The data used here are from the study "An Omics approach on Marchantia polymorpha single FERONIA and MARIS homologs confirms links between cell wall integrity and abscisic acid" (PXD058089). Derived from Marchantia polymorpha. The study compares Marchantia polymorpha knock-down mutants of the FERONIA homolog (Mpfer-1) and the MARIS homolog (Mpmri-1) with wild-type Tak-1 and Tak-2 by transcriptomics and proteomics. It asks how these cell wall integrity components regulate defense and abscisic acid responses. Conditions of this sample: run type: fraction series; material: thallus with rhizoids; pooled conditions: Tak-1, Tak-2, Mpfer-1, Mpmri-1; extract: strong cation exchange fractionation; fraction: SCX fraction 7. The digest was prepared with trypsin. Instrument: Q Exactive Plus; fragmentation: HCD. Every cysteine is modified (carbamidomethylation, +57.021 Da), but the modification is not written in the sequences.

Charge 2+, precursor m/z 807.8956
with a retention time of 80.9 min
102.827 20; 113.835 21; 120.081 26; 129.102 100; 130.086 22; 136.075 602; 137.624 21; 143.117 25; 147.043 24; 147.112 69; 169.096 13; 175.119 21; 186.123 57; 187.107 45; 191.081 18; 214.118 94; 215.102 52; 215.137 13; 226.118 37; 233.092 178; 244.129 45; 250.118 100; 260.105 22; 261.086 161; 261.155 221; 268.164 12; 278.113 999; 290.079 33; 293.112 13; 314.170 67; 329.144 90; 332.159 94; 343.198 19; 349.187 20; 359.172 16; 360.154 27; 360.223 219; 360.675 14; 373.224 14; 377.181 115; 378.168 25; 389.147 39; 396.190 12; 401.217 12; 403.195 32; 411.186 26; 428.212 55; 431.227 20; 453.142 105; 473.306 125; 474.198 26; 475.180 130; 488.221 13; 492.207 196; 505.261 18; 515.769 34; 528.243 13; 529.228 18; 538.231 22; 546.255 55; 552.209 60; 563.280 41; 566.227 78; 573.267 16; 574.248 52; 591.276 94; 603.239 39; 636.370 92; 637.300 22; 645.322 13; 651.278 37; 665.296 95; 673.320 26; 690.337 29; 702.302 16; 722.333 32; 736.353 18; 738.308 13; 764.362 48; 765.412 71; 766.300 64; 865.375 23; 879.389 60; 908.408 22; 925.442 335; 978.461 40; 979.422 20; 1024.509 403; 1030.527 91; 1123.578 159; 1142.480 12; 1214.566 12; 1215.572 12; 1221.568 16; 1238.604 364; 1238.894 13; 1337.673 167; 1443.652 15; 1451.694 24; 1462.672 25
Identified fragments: b2+ = 278.113 | imm. Y = 136.075 | y8+ = 1024.509 | y10+ = 1238.604 | y7+ = 925.442 | y2+ = 261.155 | y3+ = 360.223 | b4+ = 492.207 | y11+ = 1337.673 | b2-NH3+ = 261.086 | y9+ = 1123.578 | b4-NH3+ = 475.180 | y4+ = 473.306 | b3+ = 377.181 | internal CEY = 453.142 | a2+ = 250.118 | y1-H2O+ = 129.102 | b5+ = 591.276 | internal NV = 214.118 | y5+ = 636.370 | internal NVD = 329.144 | internal CEYI = 566.227 | y6+ = 765.412 | y1+ = 147.112 | internal VDV = 314.170 | internal VCEY = 552.209 | internal NV-CO = 186.123 | internal NVDV = 428.212 | internal VD = 215.102 | b5-NH3+ = 574.248 | internal VD-CO = 187.107 | y2-NH3+ = 244.129 | a5+ = 563.280 | internal VCE = 389.147 | internal CE = 290.079 | b6+ = 690.337 | b3-NH3+ = 360.154 | b6-NH3+ = 673.320 | b4-H2O+ = 474.198 | y1-NH3+ = 130.086 | b2-H2O+ = 260.105 | y7-NH3+ = 908.408 | a3+ = 349.187 | b8+ = 979.422 | y3-NH3+ = 343.198 | internal EYIV = 505.261 | b3-H2O+ = 359.172 | b5-H2O+ = 573.267 | y10-NH3+ = 1221.568 | internal EY = 293.112 | b9+ = 1142.480
Proposed sequence: YNVDVVCEYIVNK, 99%
Mods: only the fixed ones | Calculated monoisotopic mass: 1613.7759 Da | Intensity explained: 79% | Bonds covered: 11 of 12 | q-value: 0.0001 | Measured neutral mass: 1613.777 Da | Residues whose order the peaks leave open: Y1-N2